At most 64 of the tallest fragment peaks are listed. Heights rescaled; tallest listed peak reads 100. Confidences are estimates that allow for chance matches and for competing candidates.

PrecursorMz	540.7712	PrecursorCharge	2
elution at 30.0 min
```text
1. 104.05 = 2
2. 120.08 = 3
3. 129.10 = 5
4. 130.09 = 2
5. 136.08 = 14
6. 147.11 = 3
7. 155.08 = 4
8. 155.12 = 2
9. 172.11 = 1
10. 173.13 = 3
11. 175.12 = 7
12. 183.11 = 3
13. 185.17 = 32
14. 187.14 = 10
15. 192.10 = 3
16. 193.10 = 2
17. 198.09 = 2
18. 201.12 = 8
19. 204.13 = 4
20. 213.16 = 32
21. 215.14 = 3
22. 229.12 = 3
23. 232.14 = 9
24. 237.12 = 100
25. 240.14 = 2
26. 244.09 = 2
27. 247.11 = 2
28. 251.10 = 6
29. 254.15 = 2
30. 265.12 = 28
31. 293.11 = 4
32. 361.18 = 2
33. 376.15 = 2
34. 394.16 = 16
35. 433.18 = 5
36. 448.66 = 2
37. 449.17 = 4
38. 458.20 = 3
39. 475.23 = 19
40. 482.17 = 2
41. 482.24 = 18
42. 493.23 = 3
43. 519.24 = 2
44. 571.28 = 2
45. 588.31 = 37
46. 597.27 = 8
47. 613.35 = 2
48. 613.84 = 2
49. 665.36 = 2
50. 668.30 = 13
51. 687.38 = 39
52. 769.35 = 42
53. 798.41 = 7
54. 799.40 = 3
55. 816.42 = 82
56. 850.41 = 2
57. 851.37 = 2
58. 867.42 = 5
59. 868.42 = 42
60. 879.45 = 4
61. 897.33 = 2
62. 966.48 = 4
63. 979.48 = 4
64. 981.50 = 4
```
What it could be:
  TYEVLNEGR	99%
Formula: C46H73N13O17 | Calculated monoisotopic mass: 1079.5247 Da | Error: +2.9 ppm | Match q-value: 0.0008 | Measured neutral mass: 1079.528 Da
Identified fragments: y1 175.12 | y2 232.14 | y3 361.18 | y4 475.23 | y5 588.31 | y6 687.38 | y7 816.42 | y8 979.48 | b2 265.12 | b3 394.16 | b4 493.23 | y4-17 458.20 | y5-17 571.28 | y7-18 798.41 | y7-17 799.40 | b2-18 247.11 | b3-18 376.15 | a2 237.12 | internal-VL-28 185.17 | internal-EV-28 201.12 | internal-VL 213.16 | internal-EV 229.12 | internal-NE 244.09 | internal-YE 293.11 | imm Y 136.08

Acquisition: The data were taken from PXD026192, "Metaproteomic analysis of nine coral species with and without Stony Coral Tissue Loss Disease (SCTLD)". Digestion enzyme: trypsin. MS used: Orbitrap Fusion Lumos.